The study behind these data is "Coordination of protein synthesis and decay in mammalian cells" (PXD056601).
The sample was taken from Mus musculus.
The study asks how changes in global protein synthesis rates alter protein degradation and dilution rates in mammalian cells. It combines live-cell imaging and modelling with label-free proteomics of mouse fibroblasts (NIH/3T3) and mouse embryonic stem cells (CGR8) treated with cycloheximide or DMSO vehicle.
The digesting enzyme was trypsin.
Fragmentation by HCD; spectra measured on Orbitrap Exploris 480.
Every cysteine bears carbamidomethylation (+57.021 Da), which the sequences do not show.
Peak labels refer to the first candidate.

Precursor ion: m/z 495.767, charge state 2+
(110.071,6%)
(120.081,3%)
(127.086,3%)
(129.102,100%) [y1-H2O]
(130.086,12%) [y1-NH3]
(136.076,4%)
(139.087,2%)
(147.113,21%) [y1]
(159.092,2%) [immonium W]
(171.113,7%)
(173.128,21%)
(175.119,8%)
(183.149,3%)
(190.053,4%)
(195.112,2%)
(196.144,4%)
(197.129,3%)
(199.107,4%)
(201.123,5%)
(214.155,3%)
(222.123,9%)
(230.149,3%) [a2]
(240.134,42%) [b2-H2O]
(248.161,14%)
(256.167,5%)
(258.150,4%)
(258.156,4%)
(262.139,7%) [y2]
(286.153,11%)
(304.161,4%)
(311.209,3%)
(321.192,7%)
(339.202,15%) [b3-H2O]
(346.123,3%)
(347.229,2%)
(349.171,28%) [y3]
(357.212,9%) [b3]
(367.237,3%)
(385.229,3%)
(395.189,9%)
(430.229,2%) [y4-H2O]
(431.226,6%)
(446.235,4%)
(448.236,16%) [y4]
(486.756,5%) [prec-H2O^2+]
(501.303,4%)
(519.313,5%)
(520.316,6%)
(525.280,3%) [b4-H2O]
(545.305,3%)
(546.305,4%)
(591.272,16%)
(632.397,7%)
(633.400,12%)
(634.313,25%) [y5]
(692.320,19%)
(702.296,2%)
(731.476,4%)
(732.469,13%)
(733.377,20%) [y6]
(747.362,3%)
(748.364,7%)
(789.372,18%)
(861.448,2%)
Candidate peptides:
* EKVWVSDK - 99%
Mods: none
Intensity explained: 51%
Backbone bonds with an ion: 6 of 7
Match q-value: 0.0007
Organism: Mus musculus
Order taken from the database: E1-K2